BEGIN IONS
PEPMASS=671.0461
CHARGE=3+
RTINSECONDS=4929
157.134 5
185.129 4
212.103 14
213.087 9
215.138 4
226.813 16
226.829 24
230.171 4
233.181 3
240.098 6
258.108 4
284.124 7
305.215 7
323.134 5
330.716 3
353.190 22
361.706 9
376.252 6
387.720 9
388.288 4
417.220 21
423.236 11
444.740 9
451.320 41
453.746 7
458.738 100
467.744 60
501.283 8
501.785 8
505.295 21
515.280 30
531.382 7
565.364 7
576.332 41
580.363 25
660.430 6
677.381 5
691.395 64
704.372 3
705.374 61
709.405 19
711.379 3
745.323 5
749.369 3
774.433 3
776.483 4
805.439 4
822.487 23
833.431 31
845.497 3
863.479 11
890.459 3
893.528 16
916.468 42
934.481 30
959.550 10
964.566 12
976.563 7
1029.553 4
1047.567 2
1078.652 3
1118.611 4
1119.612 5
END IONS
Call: [TMTpro]-AEAEQTLAALT[Formyl]EK[TMTpro] (prob. 90%)
Explained intensity: 51% | Neutral mass: 2010.116 Da | Order taken from the database: none
Peak identities: 157.134 [LA-CO internal] | 185.129 [LA internal] | 215.138 [TL internal] | 240.098 [EQ-H2O internal] | 258.108 [EQ internal] | 305.215 [tag ion] | 376.252 [b1] | 451.320 [y1] | 505.295 [b2] | 576.332 [b3] | 580.363 [y2] | 677.381 [a4] | 691.395 [y3-H2O] | 705.374 [b4] | 709.405 [y3] | 805.439 [a5] | 822.487 [y4] | 833.431 [b5] | 893.528 [y5] | 916.468 [b6-H2O] | 934.481 [b6] | 964.566 [y6] | 1029.553 [b7-H2O] | 1047.567 [b7] | 1118.611 [b8] | 1119.612 [b8 13C]

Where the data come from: Digestion: trypsin. Instrument | Orbitrap Fusion Lumos.